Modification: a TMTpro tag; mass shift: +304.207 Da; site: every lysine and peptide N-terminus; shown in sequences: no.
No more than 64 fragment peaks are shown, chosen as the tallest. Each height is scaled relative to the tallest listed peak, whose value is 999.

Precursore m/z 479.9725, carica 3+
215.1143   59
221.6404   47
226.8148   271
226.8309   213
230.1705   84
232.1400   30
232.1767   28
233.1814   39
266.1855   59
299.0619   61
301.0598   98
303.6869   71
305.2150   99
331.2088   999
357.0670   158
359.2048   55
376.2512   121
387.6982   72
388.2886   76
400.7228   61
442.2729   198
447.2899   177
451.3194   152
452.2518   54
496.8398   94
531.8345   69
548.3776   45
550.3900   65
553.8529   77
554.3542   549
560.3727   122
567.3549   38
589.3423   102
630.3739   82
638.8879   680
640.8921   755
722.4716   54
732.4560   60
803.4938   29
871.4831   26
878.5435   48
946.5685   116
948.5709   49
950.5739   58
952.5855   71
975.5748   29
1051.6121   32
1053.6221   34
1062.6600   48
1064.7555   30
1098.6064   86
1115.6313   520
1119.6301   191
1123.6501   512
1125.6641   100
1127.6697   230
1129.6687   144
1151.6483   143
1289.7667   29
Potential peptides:
#1 AAIKDVGR, probability 85%
#2 AALKDVGR, probability 10%
Mass alone cannot separate the I and L versions.
Modified residues: only the fixed ones
Molecular formula: C51[13C]14H114N14[15N]4O17
Calculated monoisotopic mass: 1436.8960 Da
Mass error: -0.3 ppm
Source protein: DNA polymerase III subunit alpha (dnaE, Q6MLD4)
Residues: 454-461
Residues the ladder does not order: G7-R8
Matched peaks (top candidate):
215.11  y2-NH3+
232.14  y2+
305.22  whole tag
331.21  y3+
376.25  b1+
447.29  b2+
496.84  b4++
531.83  y7++
554.35  b5++
560.37  b3+
732.46  int(AIKD)
878.54  y5+
1062.66  y7+

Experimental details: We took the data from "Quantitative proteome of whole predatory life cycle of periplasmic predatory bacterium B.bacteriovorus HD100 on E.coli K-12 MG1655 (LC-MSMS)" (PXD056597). Organism: Bdellovibrio bacteriovorus HD100. Sample details: strain: HD100 and K-12 MG1655; material: cell pellet; genotype: wild type; medium: Ca/HEPES buffer. Peptides were produced with trypsin as the protease. Mass spectrometer used: Orbitrap Fusion Lumos.